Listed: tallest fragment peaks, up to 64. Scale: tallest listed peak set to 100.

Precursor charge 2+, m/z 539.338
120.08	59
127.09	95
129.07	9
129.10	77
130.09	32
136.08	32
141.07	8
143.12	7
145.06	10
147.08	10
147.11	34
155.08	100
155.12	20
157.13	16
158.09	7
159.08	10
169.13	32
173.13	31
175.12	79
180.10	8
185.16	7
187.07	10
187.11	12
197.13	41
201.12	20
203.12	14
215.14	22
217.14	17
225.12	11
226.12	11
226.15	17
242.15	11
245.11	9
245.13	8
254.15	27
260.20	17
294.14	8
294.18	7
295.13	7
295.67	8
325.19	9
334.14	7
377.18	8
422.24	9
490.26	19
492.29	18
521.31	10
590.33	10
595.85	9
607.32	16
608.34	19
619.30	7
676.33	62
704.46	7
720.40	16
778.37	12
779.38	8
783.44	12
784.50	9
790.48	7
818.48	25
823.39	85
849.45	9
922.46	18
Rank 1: PPVQVSPLIK, 75%; or something else, 25%
Neutral mass: 1076.661 Da
Fragment matches: y(1)-H2O 129.10 | y(1)-NH3 130.09 | y(1) 147.11 | y(2) 260.20 | b(3) 294.18 | b(4) 422.24 | b(5) 521.31 | b(6)-H2O 590.33 | b(6) 608.34 | y(7) 784.50 | a(8) 790.48 | b(8) 818.48

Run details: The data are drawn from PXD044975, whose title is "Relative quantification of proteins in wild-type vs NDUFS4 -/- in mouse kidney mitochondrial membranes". The biological material was derived from Mus musculus. Sample conditions: material: kidney mitochondrial membranes; genotype: Ndufs4 knockout (-/-); health: Leigh syndrome model; time: age 4-5 weeks. The sample was digested using trypsin. Measured on Q Exactive HF (HCD).